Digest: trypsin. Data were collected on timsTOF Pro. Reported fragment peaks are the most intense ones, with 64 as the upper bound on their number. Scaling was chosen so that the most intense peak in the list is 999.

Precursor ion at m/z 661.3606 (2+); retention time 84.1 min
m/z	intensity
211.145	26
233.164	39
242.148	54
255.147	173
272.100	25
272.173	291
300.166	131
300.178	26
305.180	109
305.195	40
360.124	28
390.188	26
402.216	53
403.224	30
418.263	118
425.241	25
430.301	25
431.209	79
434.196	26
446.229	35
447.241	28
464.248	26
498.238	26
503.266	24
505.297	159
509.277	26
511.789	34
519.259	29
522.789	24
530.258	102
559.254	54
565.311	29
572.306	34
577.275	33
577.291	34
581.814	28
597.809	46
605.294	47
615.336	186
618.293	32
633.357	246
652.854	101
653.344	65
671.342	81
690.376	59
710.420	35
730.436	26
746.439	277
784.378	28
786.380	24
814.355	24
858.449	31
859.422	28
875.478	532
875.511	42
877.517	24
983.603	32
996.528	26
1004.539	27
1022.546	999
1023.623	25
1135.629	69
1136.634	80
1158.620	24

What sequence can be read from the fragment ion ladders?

Neutral precursor mass: 1320.707 Da, from m/z 661.3606 at charge 2+.

y series, reading in from the C-terminus, initial value water plus a proton (19.018):
y? 305.180: +286.162 = a gap, not read here
y? 418.263: +113.083 = L/I
y? 505.297: +87.034 = S
y? 633.357: +128.060 = Q
y? 746.439: +113.082 = L/I
y? 875.478: +129.039 = E
y? 1022.546: +147.068 = F
y? 1135.629: +113.083 = L/I
What remains between the final y ion and the whole peptide (MH+)? 186.08 = W

b series, read from the N-terminus, beginning at a proton (1.007):
b2 300.166: +299.159 = perhaps L/I + W (order unknown)
b3 447.241: +147.075 = F

Result: WLFELQSL[286.162], incomplete where a mass is shown. L stands for leucine or isoleucine, which have the same mass.

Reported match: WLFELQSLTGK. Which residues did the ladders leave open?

286.162 Da is TGK, whose residues add up to 286.164.
The peptide's calculated mass is 1320.708 Da.

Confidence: very strong, 99%
Peak labels: 1022.546 y9, 875.478 y8, 272.173 a2, 746.439 y7, 633.357 y6, 615.336 y6-H2O, 505.297 y5, 300.166 b2, 418.263 y4, 305.180 y3, 652.854 precursor-NH3++, 671.342 b5-H2O, 1136.634 y10 13C, 1135.629 y10, 242.148 LQ internal, 858.449 y8-NH3, 447.241 b3, 1004.539 y9-H2O, 503.266 y9-NH3++